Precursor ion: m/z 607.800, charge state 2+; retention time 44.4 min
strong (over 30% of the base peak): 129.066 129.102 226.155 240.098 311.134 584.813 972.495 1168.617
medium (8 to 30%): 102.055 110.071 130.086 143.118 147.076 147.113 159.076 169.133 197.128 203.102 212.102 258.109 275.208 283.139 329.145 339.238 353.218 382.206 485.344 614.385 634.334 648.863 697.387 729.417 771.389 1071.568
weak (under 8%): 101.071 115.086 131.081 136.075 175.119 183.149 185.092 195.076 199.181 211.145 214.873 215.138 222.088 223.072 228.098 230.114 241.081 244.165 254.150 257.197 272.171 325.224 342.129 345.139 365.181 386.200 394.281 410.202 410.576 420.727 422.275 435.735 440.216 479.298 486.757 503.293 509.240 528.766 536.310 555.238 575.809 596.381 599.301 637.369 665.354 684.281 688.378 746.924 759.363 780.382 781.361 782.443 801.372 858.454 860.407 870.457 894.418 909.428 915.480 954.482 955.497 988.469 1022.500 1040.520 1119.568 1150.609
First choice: SAADVHMNTLR, probability 0.90
Mods: none
Intensity explained: 9%
Bonds covered: 7 of 10
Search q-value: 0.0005
Neutral mass: 1213.585 Da
Order not shown by the fragments: S1-A2, N8-L10
Ion assignments: 175.119 = y1 +R | 503.293 = y4 +NTL | 634.334 = y5 +M | 771.389 = y6 +H | 386.200 = y6²⁺ | 870.457 = y7 +V | 435.735 = y7²⁺ | 528.766 = y9²⁺ +AD | 159.076 = b2 +SA | 230.114 = b3 +A | 345.139 = b4 +D | 212.102 = b3-H2O | 131.081 = a2 | 110.071 = immonium H

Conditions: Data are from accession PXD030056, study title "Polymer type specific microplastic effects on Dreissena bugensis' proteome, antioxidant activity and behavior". Organism of origin: Dreissena rostriformis bugensis. Conditions of this sample: material: digestive gland. The proteins underwent trypsin digestion. Analysis was carried out on Q Exactive HF-X.